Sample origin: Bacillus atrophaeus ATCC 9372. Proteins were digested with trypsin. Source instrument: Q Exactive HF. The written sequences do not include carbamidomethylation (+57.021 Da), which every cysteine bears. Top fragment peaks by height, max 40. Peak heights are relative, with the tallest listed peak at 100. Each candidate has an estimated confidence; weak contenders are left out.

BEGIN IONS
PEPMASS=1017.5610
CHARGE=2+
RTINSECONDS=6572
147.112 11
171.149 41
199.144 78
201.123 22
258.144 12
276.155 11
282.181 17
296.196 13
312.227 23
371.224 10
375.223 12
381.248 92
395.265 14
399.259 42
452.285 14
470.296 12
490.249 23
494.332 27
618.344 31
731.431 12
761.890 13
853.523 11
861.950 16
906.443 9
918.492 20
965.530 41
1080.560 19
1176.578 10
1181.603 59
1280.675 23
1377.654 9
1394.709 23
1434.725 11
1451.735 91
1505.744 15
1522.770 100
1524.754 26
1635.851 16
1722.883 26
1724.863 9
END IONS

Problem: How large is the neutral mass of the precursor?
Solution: 2033.107 Da = 2 × (m/z − 1.00728).

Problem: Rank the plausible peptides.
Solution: VVISIAGNVTDSFIKDVEK (0.99)

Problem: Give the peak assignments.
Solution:
1522.770: y14+
381.248: b4-H2O+
1451.735: y13+
199.144: b2+
1181.603: y10+
399.259: b4+
965.530: y8+
171.149: a2+
618.344: y5+
494.332: b5-H2O+
1722.883: y16+
490.249: y4+
1394.709: y12+
1280.675: y11+
312.227: b3+
201.123: int. IS
918.492: y17++
1080.560: y9+
861.950: y16++
1635.851: y15+
1505.744: y14-NH3+
761.890: y14++
731.431: y6+
375.223: y3+
258.144: y2-H2O+
276.155: y2+
147.112: y1+